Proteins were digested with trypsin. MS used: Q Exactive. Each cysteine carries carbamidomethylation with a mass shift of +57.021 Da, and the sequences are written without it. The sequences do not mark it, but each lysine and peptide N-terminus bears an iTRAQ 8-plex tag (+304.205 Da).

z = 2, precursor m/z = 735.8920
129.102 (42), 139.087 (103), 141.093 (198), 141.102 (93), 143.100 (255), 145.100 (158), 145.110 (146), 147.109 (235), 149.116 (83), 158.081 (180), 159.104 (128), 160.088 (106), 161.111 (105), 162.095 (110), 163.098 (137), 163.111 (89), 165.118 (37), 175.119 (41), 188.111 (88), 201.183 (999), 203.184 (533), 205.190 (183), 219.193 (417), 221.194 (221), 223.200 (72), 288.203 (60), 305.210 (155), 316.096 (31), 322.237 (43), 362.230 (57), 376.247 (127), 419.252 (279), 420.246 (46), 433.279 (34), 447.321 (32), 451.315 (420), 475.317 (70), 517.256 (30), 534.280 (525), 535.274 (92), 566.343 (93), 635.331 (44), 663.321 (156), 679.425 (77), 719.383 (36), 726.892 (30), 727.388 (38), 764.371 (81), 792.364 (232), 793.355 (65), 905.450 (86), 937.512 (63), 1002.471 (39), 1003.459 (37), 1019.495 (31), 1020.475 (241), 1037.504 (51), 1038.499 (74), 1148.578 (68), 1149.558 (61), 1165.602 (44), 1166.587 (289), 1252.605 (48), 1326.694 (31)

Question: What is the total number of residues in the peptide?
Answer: Residue count: 7.

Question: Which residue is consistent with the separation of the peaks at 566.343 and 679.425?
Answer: Gap: 113.082 | Match: leucine or isoleucine (L/I) | Residue mass: 113.084

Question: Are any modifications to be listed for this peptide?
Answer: Yep: deamidation on N6.

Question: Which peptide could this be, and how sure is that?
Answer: {"NDEELN(deam)K": 0.99}

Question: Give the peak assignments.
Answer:
305.210	cleaved tag
419.252	b1
451.315	y1
517.256	b2-NH3
534.280	b2
566.343	y2
635.331	a3
663.321	b3
679.425	y3
726.892	precursor-H2O²⁺
727.388	precursor-NH3²⁺
764.371	a4
792.364	b4
905.450	b5
937.512	y5
1002.471	b6-H2O
1020.475	b6

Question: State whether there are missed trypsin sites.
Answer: No site was missed.

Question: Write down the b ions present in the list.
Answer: b1, b2, b3, b4, b5 and b6.